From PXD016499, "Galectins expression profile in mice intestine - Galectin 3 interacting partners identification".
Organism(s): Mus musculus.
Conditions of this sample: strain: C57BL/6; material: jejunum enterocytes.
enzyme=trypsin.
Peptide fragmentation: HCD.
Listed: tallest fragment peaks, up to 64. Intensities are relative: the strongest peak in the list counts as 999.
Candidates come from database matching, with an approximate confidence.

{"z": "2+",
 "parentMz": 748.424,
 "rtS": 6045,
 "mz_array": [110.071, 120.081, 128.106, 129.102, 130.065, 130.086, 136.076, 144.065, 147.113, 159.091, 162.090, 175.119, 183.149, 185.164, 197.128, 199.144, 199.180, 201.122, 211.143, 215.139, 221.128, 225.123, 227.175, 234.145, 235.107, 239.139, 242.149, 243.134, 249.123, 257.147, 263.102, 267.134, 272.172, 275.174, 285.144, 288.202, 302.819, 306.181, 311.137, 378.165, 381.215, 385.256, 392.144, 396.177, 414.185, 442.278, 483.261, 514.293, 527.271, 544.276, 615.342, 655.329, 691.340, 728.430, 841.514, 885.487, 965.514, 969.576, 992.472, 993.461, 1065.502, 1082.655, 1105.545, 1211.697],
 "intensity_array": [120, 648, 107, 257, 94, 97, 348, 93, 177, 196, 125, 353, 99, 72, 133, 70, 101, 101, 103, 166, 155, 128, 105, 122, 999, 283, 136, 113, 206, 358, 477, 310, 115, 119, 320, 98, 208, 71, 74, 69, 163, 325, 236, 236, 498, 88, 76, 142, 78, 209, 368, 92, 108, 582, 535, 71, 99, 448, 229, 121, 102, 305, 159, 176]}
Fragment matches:
y1	175.119
y2	288.202
y3	385.256
y4	514.293
y5	615.342
y6	728.430
y7	841.514
y8	969.576
y9	1082.655
y10	1211.697
b2	285.144
b3	414.185
b4	527.271
b5	655.329
b2-H2O	267.134
b3-H2O	396.177
b8-NH3	965.514
a1	144.065
a2	257.147
int(PI-CO)	183.149
int(LT-H2O)	197.128
int(IL-CO)	199.180
int(PI)	211.143
int(LT)	215.139
int(LE-H2O)	225.123
int(IL)	227.175
int(LQ)	242.149
int(LE)	243.134
Ranking:
1) [Acetyl]-ELELQILTEPIR (prob. 0.80)
2) something unlisted (prob. 0.20)